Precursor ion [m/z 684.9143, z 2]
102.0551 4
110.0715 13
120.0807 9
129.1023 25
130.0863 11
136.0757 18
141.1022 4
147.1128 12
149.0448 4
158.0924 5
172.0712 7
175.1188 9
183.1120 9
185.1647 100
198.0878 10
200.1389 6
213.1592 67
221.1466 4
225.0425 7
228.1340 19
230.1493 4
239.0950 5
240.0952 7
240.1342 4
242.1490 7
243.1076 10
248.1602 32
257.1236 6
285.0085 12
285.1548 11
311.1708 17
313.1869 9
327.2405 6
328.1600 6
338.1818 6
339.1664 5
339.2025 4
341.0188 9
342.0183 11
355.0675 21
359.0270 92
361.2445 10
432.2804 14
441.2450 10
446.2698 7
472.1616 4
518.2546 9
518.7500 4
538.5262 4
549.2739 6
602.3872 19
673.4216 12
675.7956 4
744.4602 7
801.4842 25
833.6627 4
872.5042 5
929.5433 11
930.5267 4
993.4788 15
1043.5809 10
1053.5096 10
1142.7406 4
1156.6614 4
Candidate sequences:
1. IVLNGAGAAGIAITK - 99%
Formula: C61H109N17O18; Monoisotopic mass: 1367.8136 Da; Precursor error: +0.3 ppm; Backbone bonds with an ion: 11 of 14; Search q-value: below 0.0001; Species: Priestia megaterium; Measured neutral mass: 1367.814 Da; Residues whose order the peaks leave open: I1-V2, G5-A6, G10-I11
Explained peaks: y1-H2O 129.1023 | y1-NH3 130.0863 | y1 147.1128 | int(NG) 172.0712 | a2 185.1647 | int(LN-CO) 200.1389 | b2 213.1592 | int(LN) 228.1340 | y2-H2O 230.1493 | int(AGI) 242.1490 | int(NGA) 243.1076 | y2 248.1602 | int(GAGA) 257.1236 | int(LNG) 285.1548 | int(AAGI) 313.1869 | y3 361.2445 | y4 432.2804 | y6 602.3872 | y7 673.4216 | y8 744.4602 | y9 801.4842 | y11 929.5433 | y12 1043.5809 | y13 1156.6614

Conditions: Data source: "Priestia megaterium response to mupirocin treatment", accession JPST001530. The biological source of the sample is Priestia megaterium NBRC 15308 = ATCC 14581. Digested with trypsin. Spectrometer: Q Exactive.